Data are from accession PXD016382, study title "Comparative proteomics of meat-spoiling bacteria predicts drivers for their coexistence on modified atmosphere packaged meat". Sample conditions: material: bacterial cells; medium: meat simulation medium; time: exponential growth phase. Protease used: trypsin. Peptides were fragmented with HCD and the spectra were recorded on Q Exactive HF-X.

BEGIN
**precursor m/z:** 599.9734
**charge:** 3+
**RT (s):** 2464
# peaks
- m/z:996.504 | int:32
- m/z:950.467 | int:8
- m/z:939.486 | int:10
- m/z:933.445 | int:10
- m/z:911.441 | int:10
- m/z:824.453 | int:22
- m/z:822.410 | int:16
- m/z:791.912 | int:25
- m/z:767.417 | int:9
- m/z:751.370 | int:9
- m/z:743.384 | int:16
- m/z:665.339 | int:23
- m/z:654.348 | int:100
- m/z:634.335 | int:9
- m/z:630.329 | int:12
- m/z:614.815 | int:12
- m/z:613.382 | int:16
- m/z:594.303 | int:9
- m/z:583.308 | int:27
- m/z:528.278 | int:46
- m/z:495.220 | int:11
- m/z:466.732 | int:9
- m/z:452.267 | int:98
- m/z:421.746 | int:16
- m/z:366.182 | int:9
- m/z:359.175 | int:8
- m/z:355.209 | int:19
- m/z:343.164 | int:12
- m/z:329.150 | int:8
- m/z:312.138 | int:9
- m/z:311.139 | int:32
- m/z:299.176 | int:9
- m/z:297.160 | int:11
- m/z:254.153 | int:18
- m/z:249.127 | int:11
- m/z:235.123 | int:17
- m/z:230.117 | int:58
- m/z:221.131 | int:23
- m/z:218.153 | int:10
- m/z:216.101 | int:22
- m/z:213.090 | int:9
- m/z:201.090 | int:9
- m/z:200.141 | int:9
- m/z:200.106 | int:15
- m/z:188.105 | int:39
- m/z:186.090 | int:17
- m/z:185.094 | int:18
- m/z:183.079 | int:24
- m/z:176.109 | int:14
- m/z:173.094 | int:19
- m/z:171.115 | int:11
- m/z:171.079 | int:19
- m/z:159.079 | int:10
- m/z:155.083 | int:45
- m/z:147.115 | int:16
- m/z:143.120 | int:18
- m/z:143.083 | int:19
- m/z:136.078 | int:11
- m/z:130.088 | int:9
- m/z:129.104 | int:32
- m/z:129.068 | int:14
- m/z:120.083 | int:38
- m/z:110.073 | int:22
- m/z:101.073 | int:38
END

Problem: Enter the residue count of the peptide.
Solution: Length: 18 residues.

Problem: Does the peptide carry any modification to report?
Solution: Negative.

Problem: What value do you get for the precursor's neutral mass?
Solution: Mass (neutral) 1796.898 Da, computed as (m/z − 1.00728) × 3.

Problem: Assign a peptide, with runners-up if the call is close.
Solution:
#1 EAQTTTGLGDGIAMPHAK (confident)

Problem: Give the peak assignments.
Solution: {"101.073": "immonium Q", "110.073": "immonium H", "129.104": "y(1)-H2O", "130.088": "y(1)-NH3", "147.115": "y(1)", "173.094": "a(2)", "183.079": "b(2)-H2O", "200.141": "y(2)-H2O", "201.090": "b(2)", "218.153": "y(2)", "311.139": "b(3)-H2O", "329.150": "b(3)", "343.164": "internal GLGD", "355.209": "y(3)", "452.267": "y(4)", "583.308": "y(5)", "594.303": "parent-NH3^3+", "634.335": "y(13)^2+", "654.348": "y(6)", "824.453": "y(8)", "939.486": "y(9)", "996.504": "y(10)"}

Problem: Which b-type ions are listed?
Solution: b2 and b3.